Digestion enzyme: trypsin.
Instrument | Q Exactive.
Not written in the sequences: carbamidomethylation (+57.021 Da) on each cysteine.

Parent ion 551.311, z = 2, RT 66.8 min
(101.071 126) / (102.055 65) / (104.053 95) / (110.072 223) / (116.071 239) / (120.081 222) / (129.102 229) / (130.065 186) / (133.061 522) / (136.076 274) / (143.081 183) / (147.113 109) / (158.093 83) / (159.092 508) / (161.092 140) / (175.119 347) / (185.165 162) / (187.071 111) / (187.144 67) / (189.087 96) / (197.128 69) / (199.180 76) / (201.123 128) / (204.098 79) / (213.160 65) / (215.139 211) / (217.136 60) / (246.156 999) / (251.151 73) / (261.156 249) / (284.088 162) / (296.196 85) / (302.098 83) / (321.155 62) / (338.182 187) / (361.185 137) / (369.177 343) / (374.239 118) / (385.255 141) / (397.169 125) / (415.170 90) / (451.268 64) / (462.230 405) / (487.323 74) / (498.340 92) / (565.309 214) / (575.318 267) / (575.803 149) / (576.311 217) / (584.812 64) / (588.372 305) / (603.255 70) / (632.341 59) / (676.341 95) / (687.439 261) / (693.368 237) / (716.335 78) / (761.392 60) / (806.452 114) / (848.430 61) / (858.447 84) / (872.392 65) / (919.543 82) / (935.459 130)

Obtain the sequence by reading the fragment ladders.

Precursor neutral mass is 1100.607 Da (m/z 551.311, charge state 2+).

y series (read from the C-terminus; start 19.018, water plus a proton):
y1 147.113: +128.095 = K
y2 261.156: +114.043 = N
y3 374.239: +113.083 = L/I
y4 487.323: +113.084 = L/I
y5 588.372: +101.049 = T
y6 687.439: +99.067 = V
What is left from the last y ion to MH+: 414.18 = a gap, left open

b ladder as read from the N-terminus, with a proton (1.007) as the base:
b 187.071: +186.064 = a gap, perhaps W, or A + D, or E + G
b 302.098: +115.027 = D

Joining the ladders at b 302.098 and y 687.439: 113.09 = L/I

Partial sequence: <186.064>DLVTLLNK. Read L as L or I.

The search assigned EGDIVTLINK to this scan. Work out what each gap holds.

Gap 186.064 -> EG (186.064)
Calculated mass 1100.608 Da; observed 1100.607 Da.

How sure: 99%
Assigned peaks: a1 (102.055); y1-H2O (129.102); y1 (147.113); b2 (187.071); y2 (261.156); b3-H2O (284.088); b3 (302.098); y3 (374.239); b4-H2O (397.169); y4 (487.323); y5 (588.372); y6 (687.439)